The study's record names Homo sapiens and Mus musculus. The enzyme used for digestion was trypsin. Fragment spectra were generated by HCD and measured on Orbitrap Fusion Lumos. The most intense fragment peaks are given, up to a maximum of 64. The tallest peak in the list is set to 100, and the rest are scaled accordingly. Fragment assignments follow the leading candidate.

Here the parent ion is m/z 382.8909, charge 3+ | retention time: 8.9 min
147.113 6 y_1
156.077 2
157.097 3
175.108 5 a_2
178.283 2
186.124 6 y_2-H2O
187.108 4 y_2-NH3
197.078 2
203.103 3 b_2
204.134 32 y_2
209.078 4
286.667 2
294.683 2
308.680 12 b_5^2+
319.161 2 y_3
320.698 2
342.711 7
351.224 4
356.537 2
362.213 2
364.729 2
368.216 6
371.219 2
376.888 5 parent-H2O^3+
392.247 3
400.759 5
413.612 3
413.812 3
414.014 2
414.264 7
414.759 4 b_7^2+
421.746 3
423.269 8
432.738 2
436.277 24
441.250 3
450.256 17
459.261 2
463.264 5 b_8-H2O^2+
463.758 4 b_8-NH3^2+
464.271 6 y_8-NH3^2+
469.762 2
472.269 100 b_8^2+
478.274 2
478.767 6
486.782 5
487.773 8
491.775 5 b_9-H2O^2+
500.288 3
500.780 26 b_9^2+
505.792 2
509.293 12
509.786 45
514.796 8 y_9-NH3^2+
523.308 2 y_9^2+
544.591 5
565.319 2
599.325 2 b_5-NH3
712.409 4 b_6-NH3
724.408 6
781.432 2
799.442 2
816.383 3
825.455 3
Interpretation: TTTRRIVDGK (0.99)
Molecular formula: C47H87N17O16 | Monoisotopic mass: 1145.6517 Da | Matched intensity: 51% | Bonds covered: 6 of 9 | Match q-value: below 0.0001 | Protein match: Keratin, type I cytoskeletal 18 (KRT18, P05783) | Location: 408-417 | Taxon: Homo sapiens | Observed mass: 1145.651 Da | Stretches of unproven order: T3-R5, I6-V7